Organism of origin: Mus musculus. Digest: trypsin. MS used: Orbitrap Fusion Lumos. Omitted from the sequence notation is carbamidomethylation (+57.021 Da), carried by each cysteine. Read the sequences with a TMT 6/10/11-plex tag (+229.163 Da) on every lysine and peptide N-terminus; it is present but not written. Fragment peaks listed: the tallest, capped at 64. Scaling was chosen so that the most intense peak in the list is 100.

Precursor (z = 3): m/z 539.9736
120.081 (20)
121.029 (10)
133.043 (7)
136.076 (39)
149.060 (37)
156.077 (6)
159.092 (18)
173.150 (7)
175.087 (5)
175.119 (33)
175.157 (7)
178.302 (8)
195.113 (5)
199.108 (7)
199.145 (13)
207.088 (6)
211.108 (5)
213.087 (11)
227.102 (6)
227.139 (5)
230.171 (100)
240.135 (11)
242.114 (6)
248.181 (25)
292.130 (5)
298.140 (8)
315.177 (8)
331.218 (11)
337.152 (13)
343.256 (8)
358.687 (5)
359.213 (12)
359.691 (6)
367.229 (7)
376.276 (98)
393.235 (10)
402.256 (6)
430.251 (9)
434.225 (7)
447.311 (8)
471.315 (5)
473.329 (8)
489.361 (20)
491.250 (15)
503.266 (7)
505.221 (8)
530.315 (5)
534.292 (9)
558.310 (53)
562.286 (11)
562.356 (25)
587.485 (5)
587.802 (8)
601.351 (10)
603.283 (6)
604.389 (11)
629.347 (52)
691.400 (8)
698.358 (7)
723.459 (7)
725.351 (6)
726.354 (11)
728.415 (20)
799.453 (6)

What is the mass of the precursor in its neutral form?
That works out to 1616.899 Da: (m/z − 1.00728) × 3.

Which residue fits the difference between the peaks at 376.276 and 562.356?
It works out to 186.080, which fits tryptophan (W) (residue mass 186.079).

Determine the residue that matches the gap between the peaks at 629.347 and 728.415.
The observed gap, 99.068, agrees with the residue mass of valine (V), 99.068.

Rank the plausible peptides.
EAQAVAQEWK
ID confidence: 99%

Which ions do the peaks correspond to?
159.09 is Imm-W; 230.17 is tag ion; 331.22 is a1; 359.21 is b1; 376.28 is y1; 402.26 is a2; 430.25 is b2; 530.32 is a3; 534.29 is prec-NH3+++; 558.31 is b3; 562.36 is y2; 601.35 is a4; 629.35 is b4; 691.40 is y3; 728.42 is b5; 799.45 is b6